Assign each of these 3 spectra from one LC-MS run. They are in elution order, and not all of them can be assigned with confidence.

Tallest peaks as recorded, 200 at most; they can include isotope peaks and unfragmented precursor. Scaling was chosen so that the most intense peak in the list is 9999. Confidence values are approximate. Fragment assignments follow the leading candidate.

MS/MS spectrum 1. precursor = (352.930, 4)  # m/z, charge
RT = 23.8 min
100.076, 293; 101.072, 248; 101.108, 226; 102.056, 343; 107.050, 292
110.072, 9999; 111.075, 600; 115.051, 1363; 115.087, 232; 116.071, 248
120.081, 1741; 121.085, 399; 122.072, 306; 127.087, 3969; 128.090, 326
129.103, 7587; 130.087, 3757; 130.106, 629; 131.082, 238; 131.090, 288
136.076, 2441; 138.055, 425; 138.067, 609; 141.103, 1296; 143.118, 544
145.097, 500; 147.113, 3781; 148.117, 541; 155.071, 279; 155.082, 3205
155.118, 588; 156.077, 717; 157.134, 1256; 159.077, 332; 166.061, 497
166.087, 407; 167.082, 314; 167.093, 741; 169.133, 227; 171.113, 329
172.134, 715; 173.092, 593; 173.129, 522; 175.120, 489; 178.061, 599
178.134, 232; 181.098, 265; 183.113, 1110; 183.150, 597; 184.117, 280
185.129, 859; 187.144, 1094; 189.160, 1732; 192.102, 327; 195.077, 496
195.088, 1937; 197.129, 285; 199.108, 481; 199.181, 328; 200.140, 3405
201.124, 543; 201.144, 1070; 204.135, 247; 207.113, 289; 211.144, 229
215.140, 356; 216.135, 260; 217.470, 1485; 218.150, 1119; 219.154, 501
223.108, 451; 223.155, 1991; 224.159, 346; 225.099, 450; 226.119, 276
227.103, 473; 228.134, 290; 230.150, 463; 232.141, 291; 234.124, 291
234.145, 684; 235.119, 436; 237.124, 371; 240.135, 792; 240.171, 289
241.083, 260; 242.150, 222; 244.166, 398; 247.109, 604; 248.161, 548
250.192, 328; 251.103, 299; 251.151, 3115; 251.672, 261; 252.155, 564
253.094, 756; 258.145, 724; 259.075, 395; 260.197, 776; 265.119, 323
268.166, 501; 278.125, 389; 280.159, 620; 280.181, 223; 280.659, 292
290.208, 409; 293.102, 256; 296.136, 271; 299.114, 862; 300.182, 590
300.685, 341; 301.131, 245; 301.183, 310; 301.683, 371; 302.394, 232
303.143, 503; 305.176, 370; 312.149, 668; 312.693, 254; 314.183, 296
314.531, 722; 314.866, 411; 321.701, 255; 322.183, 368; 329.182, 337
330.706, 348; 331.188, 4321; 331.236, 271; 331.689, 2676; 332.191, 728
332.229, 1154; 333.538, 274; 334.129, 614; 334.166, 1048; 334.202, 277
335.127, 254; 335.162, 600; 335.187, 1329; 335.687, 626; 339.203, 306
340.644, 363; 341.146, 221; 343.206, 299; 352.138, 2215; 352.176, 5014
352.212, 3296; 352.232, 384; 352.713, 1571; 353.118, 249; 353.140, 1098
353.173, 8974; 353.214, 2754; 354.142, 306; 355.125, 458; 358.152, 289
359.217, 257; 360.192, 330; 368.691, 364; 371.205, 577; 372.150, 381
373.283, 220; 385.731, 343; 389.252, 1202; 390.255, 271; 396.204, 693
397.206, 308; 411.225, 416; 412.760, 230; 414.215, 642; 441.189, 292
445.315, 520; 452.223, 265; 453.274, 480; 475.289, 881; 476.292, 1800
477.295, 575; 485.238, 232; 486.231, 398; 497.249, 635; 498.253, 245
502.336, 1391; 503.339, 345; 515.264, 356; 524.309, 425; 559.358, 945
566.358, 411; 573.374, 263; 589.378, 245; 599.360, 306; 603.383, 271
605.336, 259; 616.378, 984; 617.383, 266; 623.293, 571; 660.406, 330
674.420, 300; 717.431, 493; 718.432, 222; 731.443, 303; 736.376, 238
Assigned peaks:
  101.108 immonium K
  110.072 immonium H
  111.075 immonium H M+1
  129.103 y1-H2O+
  130.087 y1-NH3+
  130.106 y1-H2O+ M+1
  131.082 a2+
  131.090 y1-NH3+ M+1
  136.076 immonium Y
  147.113 y1+
  148.117 y1+ M+1
  159.077 b2+
  216.135 y2-H2O+
  234.145 y2+
  278.125 b3-H2O+
  296.136 b3+
  303.143 y5-H2O++
  312.149 y5++
  358.152 internal GHY
  368.691 y6++
  371.205 y3+
  441.189 b4-H2O+
  486.231 y4+
  515.264 internal HYTL
  623.293 y5+
  736.376 y6+
Putative peptide: TGHYTLIHDHSK, confident, 98%
Mods: none; Molecular formula: C62H93N19O19; Calculated mass: 1407.6895 Da; Explained intensity: 22%; Protein match: Prolyl 3-hydroxylase OGFOD1 (OGFOD1, Q8N543); Species: Homo sapiens

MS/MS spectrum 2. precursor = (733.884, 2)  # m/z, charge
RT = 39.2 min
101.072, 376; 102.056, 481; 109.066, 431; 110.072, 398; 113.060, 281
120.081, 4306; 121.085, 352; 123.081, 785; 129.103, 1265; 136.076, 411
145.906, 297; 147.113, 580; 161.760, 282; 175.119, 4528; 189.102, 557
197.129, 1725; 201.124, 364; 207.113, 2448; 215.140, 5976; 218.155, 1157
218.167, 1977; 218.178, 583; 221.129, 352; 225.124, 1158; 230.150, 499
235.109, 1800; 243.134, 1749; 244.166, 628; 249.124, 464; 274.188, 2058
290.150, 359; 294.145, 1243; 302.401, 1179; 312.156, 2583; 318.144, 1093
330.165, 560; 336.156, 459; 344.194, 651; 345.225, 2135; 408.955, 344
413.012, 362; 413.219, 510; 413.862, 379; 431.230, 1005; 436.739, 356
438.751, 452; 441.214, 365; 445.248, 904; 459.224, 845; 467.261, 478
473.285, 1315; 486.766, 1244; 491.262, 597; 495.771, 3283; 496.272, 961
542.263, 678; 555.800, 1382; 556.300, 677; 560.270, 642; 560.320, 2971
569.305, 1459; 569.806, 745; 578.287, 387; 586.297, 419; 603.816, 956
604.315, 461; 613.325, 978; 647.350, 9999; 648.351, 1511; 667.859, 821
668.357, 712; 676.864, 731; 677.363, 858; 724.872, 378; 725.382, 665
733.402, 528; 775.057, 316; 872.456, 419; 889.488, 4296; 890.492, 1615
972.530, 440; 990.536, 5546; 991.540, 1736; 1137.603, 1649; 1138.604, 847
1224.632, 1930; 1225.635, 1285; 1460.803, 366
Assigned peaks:
  101.072 immonium Q
  102.056 a1+
  120.081 immonium F
  121.085 immonium F M+1
  175.119 y1+
  201.124 internal LS
  207.113 internal SF-CO
  215.140 a2+
  221.129 internal FT-CO
  225.124 b2-H2O+
  235.109 internal SF
  243.134 b2+
  249.124 internal FT
  274.188 y2+
  312.156 b3-H2O+
  318.144 internal SFT-H2O
  330.165 b3+
  336.156 internal SFT
  344.194 internal TK[GG]
  345.225 y3+
  413.219 internal TK[GG]S-H2O
  431.230 internal TK[GG]S
  436.739 y7-NH3++
  445.248 y7++
  459.224 b4-H2O+
  473.285 y4+
  486.766 y8-H2O++
  491.262 internal FTK[GG]
  495.771 y8++
  496.272 y8++ M+1
  560.270 b5-H2O+
  560.320 y5+
  569.305 y9++
  569.806 y9++ M+1
  578.287 b5+
  603.816 y10-H2O++
  604.315 y10-H2O++ M+1
  647.350 y6+
  648.351 y6+ M+1
  872.456 y7-NH3+
  889.488 y7+
  890.492 y7+ M+1
  972.530 y8-H2O+
  990.536 y8+
  991.540 y8+ M+1
  1137.603 y9+
  1138.604 y9+ M+1
  1224.632 y10+
  1225.635 y10+ M+1
Putative peptide: ELSFTK[GG]SSQAVR, confident, 99%
Mods: a diglycine remnant of ubiquitin on K6; Molecular formula: C62H103N19O22; Calculated mass: 1465.7525 Da; Explained intensity: 76%; Protein match: E3 ubiquitin-protein ligase TRIM47 (TRIM47, Q96LD4); Species: Homo sapiens

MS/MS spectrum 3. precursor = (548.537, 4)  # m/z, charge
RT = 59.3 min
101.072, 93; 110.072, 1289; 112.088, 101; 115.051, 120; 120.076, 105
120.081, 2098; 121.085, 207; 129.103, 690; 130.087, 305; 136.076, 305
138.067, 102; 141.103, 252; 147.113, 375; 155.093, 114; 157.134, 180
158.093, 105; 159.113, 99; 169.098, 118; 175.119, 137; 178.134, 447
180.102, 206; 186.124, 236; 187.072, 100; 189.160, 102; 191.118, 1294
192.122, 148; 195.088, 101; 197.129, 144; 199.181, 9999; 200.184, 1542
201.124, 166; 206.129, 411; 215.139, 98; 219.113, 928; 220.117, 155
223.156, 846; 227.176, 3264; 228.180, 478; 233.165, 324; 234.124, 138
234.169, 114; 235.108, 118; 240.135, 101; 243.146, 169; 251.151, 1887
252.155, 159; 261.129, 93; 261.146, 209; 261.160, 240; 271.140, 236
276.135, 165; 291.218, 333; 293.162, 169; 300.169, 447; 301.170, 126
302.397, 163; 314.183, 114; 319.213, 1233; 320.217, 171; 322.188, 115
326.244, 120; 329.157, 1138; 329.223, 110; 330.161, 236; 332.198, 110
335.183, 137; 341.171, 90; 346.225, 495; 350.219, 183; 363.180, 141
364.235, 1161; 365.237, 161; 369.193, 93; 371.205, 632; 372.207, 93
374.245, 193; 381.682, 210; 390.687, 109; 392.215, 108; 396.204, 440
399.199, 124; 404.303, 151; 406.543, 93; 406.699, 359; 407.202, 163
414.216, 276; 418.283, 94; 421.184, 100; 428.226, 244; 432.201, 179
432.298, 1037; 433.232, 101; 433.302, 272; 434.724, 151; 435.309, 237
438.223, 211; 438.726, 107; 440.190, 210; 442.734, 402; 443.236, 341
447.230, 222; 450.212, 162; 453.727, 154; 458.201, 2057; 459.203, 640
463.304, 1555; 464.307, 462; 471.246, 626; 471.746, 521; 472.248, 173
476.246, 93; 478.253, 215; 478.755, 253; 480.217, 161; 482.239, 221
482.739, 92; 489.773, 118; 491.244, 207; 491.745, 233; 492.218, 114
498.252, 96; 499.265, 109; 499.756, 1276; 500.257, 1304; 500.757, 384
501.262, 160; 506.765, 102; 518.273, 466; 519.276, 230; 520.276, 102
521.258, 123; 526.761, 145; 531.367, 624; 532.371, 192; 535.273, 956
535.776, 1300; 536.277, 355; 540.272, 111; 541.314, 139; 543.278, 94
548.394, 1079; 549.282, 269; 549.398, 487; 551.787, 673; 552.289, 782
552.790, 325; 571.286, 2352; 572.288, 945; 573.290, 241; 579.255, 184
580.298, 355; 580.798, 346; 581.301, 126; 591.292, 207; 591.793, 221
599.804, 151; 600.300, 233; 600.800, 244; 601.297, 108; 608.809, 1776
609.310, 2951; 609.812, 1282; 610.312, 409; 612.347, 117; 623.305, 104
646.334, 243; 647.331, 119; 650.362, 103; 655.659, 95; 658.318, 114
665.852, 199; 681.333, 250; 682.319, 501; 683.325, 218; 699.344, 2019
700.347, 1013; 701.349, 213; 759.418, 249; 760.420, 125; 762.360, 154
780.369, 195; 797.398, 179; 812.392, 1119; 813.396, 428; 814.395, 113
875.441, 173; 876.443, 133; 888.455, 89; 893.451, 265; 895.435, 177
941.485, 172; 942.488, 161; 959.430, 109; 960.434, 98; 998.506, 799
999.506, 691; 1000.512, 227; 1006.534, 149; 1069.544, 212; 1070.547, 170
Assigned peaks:
  110.072 immonium H
  129.103 y1-H2O+
  130.087 y1-NH3+
  147.113 y1+
  199.181 a2+
  200.184 a2+ M+1
  227.176 b2+
  228.180 b2+ M+1
  363.180 internal PAGH
  392.215 y4+
  406.699 y8++
  407.202 y8++ M+1
  421.184 internal PGHE
  450.212 internal PAGHS
  480.217 y9++
  492.218 internal PGHEA
  521.258 y5+
  549.282 internal PAGHSV
  579.255 internal PGHEAS
  623.305 y19+++
  655.659 y20+++
  658.318 y6+
  812.392 y8+
  813.396 y8+ M+1
  814.395 y8+ M+2
  959.430 y9+
  960.434 y9+ M+1
  1006.534 b11+
Putative peptide: LLPAGHSVSGSLLM[Oxidation]PGHEASSK, possible, 60%

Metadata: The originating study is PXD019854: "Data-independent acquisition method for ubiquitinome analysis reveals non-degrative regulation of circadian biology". The analysed material came from Homo sapiens. Conditions of this sample: strain: U2OS; material: cells; treatment: MG132 (proteasome inhibitor); dose: 10 µM; time: 4 h; medium: DMEM with 10% fetal bovine serum; extract: diGly (K-ε-GG) antibody enrichment; fraction: pool P1. Digestion of the proteins employed trypsin. Which instrument and fragmentation? Q Exactive and HCD.